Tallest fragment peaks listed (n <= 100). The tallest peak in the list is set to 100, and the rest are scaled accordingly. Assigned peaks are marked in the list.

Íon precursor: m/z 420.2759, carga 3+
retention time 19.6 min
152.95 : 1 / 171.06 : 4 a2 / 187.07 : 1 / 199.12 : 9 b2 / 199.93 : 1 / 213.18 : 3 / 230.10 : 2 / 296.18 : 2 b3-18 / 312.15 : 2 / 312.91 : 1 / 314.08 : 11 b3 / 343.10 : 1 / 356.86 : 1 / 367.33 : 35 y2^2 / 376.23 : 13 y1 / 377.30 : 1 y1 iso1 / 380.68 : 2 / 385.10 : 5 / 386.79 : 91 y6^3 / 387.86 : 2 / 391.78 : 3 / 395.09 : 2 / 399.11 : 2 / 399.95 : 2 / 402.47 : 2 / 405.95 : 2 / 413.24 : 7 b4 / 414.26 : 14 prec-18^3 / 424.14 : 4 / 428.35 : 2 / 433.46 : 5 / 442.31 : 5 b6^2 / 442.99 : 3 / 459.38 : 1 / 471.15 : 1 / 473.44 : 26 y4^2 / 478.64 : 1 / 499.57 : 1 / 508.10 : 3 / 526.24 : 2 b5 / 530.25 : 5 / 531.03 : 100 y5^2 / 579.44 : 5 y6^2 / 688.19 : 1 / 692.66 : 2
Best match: TPDVLK[TMT6plex]K[TMT6plex] [0.99]
Modified residues: a TMT 6/10/11-plex tag on K6 and a TMT 6/10/11-plex tag on K7
Elemental formula: C52[13C]8H105N11[15N]2O15
Monoisotopic mass: 1257.8062 Da
Precursor mass error: -0.3 ppm
Intensity explained: 83%
Residues whose order the peaks leave open: none

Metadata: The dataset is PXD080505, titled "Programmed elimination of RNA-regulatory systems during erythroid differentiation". The study's record names Homo sapiens and Mus musculus. Sorted reticulocytes lysed in urea, reduced/alkylated, chloroform-methanol precipitated, Trypsin/LysC digested, TMT labeled, pooled, basic pH reversed-phase fractionated (12 fractions), nanoLC on Accucore C18, Orbitrap Lumos/Ascend with FAIMS in SPS-MS3 mode. Sample details: material: sorted blood reticulocytes; method: TMT multiplexed, SPS-MS3 with FAIMS; fraction: BPRP fraction 05. Protease for the digest: trypsin. Fragmentation used: CID. Fragments were measured at unit resolution, so match them within 0.5 m/z.